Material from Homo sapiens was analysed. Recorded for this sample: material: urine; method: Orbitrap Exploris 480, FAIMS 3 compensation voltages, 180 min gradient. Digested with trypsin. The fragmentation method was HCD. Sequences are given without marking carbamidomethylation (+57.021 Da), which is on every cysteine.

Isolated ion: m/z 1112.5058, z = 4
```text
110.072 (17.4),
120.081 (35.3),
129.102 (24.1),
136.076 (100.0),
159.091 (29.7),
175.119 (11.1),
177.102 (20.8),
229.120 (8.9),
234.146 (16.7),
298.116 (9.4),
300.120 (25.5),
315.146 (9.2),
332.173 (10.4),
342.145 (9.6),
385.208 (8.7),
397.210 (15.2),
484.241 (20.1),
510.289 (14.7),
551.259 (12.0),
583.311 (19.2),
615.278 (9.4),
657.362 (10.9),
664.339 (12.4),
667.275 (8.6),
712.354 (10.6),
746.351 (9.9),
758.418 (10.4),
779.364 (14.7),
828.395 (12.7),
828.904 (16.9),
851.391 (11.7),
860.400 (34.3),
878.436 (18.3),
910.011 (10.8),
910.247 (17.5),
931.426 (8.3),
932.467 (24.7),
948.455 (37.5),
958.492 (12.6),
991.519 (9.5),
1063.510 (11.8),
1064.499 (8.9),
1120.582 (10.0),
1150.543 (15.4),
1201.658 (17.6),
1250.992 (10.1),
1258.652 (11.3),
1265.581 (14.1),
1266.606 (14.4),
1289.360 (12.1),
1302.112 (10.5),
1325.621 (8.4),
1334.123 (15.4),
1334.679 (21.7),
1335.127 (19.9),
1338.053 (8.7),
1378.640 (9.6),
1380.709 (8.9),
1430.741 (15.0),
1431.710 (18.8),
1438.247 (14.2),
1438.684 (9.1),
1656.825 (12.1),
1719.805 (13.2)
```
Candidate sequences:
1. GFYPSDISVEWESNGQPENNYKTTPPMLDSDGSFFLYSK | 0.60
2. something unlisted | 0.40
Observed mass: 4445.994 Da
Identified fragments:
234.146 y2
397.210 y3
510.289 y4
657.362 y5
1063.510 y9
1150.543 y10
1265.581 y11
1378.640 y12
667.275 b6
129.102 y1-H2O
746.351 y13-H2O 2+
948.455 b9-H2O
177.102 a2
300.120 int PSD
120.081 F immonium
136.076 Y immonium
159.091 W immonium